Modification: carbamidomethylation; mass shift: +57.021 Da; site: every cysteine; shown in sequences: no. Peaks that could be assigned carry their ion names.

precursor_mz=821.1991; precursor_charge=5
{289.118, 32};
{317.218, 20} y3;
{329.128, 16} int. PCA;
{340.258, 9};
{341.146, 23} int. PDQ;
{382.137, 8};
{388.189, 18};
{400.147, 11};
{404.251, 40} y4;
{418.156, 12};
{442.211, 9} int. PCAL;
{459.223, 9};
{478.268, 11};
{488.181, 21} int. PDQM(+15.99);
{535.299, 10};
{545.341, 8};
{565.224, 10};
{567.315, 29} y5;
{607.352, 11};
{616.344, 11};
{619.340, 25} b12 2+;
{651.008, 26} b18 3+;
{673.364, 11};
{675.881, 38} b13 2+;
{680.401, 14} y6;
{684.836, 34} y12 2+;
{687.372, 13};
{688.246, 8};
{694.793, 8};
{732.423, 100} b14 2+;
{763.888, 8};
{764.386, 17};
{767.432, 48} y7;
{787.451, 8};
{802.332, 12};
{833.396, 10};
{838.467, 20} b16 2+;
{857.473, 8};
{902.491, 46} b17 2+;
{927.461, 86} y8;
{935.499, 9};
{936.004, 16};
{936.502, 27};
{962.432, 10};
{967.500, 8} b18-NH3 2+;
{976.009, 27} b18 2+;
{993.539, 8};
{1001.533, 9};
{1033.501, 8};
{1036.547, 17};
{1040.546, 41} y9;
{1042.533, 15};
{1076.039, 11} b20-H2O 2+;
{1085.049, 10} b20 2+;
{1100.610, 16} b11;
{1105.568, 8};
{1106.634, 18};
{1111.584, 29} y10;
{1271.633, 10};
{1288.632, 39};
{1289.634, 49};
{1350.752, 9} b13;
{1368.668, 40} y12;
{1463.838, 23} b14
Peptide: ATGKPAQYIAVHIIPDQM(+15.99)MSFGGSTDPCALCSLYSIGK via the M+1 peak (prob. 90%) or ATGKPAQYIAVHIIPDQMM(+15.99)SFGGSTDPCALCSLYSIGK via the M+1 peak (prob. 5%)
Same sequence; the site is what is uncertain.
Modified residues: oxidation on M18; Formula: C179H282N46O56S4; Theoretical neutral mass: 4099.9516 Da; Share of listed intensity explained: 62%; Backbone bonds with an ion: 17 of 37; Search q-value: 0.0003; Precursor neutral mass: 4100.959 Da (M+1 peak); Order taken from the database: A1-V11, P15-D16, M19-S20, F21-D26, P27-C28, I36-K38

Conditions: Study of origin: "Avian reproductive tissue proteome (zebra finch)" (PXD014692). The sample material stems from Taeniopygia guttata. Sample details: run type: fraction series; extract: RIPA buffer protein extract, SDS-PAGE in-gel tryptic digest. Proteolysis: trypsin. Mass spectrometer Q Exactive, fragmentation HCD.